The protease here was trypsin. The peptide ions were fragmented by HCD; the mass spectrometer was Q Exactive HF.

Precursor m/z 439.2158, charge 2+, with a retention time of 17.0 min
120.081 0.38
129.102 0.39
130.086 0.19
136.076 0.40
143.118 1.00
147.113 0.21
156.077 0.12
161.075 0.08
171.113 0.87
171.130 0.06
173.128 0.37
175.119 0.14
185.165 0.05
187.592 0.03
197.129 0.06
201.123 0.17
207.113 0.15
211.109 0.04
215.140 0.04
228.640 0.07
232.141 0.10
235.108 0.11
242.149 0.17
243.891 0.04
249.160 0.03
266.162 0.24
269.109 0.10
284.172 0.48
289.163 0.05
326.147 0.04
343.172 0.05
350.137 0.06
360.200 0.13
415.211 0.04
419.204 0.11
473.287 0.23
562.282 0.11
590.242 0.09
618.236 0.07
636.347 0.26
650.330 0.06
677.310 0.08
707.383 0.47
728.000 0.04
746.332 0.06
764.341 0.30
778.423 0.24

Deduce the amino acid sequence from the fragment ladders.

Precursor at m/z 439.2158 and 2+, hence neutral mass 876.417 Da.

y-ion series, C-terminus onward, starting at 19.018 (water plus a proton):
y1 147.113: +128.095 = K
y2 284.172: +137.059 = H
y3 415.211: +131.039 = M
y4 562.282: +147.071 = F
y5 677.310: +115.028 = D
y6 764.341: +87.031 = S
From the end of the y ladder to the whole peptide (MH+): 113.08 = L/I

Peptide matched to the spectrum: ISDFMHK, computed mass 876.416 Da. The mass differences alone cannot distinguish L from I.

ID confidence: 99%
Fragment assignments:
147.113  y1
284.172  y2
415.211  y3
562.282  y4
677.310  y5
764.341  y6
201.123  b2
129.102  y1-18
130.086  y1-17
266.162  y2-18
746.332  y6-18
173.128  a2
350.137  SDF internal
120.081  imm. F